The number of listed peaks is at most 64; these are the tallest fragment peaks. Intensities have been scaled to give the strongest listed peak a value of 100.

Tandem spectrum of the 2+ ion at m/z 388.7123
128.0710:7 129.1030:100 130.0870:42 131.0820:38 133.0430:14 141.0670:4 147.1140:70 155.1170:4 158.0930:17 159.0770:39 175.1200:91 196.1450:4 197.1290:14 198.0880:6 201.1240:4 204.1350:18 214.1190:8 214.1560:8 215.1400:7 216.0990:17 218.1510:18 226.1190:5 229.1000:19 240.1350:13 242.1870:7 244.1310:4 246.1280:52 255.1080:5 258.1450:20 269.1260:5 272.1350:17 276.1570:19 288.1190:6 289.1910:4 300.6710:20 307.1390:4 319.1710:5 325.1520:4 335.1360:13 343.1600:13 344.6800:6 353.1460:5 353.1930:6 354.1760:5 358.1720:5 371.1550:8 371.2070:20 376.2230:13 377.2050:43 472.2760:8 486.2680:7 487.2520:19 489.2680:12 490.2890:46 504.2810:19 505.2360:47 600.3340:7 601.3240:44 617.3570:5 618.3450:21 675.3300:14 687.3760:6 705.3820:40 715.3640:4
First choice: ASQLTEK
ID confidence: 0.99
Chemical formula: C32H57N9O13
Precursor mass error: +3.2 ppm
Bond coverage: 6 of 6
Neutral mass: 775.410 Da
Stretches of unproven order: none
Fragment matches:
129.10  y1-H2O
130.09  y1-NH3
131.08  a2
141.07  b2-H2O
147.11  y1
159.08  b2
197.13  internal LT-H2O
198.09  internal SQ-H2O
215.14  internal LT
216.10  internal SQ
258.15  y2-H2O
269.13  b3-H2O
276.16  y2
300.67  y5-H2O(2+)
344.68  y6-NH3(2+)
353.19  y6(2+)
377.21  y3
472.28  y4-H2O
490.29  y4
600.33  y5-H2O
601.32  y5-NH3
618.35  y5
687.38  y6-H2O
705.38  y6

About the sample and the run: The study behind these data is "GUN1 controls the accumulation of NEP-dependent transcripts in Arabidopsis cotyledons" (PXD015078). Organism(s): Arabidopsis thaliana. Conditions of this sample: strain: Col-0; genotype: wild type; material: seedlings (cotyledons); treatment: lincomycin; time: 6 days after sowing; extract: soluble protein fraction. Proteins were cut into peptides with trypsin. These spectra were measured on Q Exactive.